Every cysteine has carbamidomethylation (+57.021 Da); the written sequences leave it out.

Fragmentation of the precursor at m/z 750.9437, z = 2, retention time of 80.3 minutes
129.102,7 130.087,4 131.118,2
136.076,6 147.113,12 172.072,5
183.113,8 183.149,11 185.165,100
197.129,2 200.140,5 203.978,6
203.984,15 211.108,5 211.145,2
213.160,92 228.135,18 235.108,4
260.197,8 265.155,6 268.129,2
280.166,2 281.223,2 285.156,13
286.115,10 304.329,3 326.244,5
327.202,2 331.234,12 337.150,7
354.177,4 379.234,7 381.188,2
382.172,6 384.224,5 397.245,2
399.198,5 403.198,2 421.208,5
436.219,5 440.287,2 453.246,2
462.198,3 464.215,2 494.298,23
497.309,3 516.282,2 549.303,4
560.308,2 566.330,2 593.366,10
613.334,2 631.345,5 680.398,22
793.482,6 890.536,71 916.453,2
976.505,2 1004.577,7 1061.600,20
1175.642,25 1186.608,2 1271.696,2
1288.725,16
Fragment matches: 147.113: y1 +K; 260.197: y2 +L; 331.234: y3 +A; 494.298: y4 +Y; 593.366: y5 +V; 680.398: y6 +S; 793.482: y7 +I; 397.245: y7++; 890.536: y8 +P; 1004.577: y9 +N; 1061.600: y10 +G; 1175.642: y11 +N; 1288.725: y12 +I; 213.160: b2 +LV; 326.244: b3 +I; 440.287: b4 +N; 497.309: b5 +G; 129.102: y1-H2O; 130.087: y1-NH3; 1271.696: y12-NH3; 185.165: a2; 172.072: internal-NG; 183.149: internal-PI-CO; 200.140: internal-IN-CO; 211.145: internal-PI; 228.135: internal-IN; 235.108: internal-YA; 285.156: internal-ING; 286.115: internal-NGN; 327.202: internal-VIN; 384.224: internal-VING; 399.198: internal-INGN; 421.208: internal-SVYA; 560.308: internal-PISVY; 631.345: internal-PISVYA; 136.076: immonium Y
Proposed peptide: LVINGNPISVYALK
Estimated confidence: very high
Mods: none | Chemical formula: C70H117N17O19 | Calculated mass: 1499.8712 Da | Error: +1.1 ppm | Intensity explained: 84% | Cleavages seen: 12 of 13 | Order not shown by the fragments: L1-V2

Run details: Proteolysis: trypsin. Instrument: Q Exactive.